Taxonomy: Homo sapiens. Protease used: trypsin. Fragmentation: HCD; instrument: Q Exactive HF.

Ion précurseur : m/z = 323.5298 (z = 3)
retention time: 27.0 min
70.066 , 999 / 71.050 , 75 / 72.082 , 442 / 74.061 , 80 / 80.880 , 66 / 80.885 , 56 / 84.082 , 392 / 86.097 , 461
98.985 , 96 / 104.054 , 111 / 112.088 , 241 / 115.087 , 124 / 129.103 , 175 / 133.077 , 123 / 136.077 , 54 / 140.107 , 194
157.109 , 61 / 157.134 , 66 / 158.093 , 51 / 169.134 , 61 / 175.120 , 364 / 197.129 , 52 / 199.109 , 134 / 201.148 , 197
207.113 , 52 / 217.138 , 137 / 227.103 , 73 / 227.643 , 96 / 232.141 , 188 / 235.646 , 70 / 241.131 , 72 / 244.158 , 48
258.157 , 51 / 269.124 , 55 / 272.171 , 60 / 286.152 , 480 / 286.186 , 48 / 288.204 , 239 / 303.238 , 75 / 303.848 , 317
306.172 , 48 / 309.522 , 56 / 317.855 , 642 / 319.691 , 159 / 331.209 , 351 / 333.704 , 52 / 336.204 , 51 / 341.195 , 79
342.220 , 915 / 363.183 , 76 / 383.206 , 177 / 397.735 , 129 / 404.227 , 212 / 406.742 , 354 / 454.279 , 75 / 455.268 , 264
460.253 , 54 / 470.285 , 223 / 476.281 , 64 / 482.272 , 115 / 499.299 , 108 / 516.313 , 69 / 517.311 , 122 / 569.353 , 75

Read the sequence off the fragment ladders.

Since the precursor at m/z 323.5298 has charge 3+, its neutral mass is 967.568 Da.

From the C-terminus, the y series, with water plus one proton (19.018) as its origin:
y1 175.120: +156.102 = R
y2 232.141: +57.021 = G
y3 331.209: +99.068 = V
Between the last y ion and the whole peptide (MH+): 637.37 = an unread stretch

b ions: N-terminus first, starting mass one proton (1.007):
b2 286.152: +285.145 = a gap that fits E + R, or V + W (order open)
b3 383.206: +97.054 = P
b4 482.272: +99.066 = V

The complement of y 331.209 lies 156.10 from b 482.272: R

Reading, N- to C-terminus: [285.145 Da]PVRVGR (unresolved stretches are given as masses).

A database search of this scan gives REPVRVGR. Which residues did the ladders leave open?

- RE: calculated 285.144, observed 285.145
Peptide mass: 967.568 Da (calculated).

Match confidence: 99%
Explained peaks: Imm-P (70.066), Imm-V (72.082), Imm-R-NH3 (112.088), y1-H2O (157.109), y1-NH3 (158.093), internal PV-CO (169.134), y1 (175.120), internal PV (197.129), internal EP-CO (199.109), internal EP (227.103), y2 (232.141), y4-NH3²⁺ (235.646), y4²⁺ (244.158), a2 (258.157), b2-NH3 (269.124), b2 (286.152), precursor-NH3³⁺ (317.855), b5²⁺ (319.691), y3 (331.209), y6-NH3²⁺ (333.704), y6²⁺ (342.220), b3 (383.206), b7²⁺ (397.735), y7²⁺ (406.742), a4 (454.279), y4-NH3 (470.285), b4 (482.272), y5-NH3 (569.353)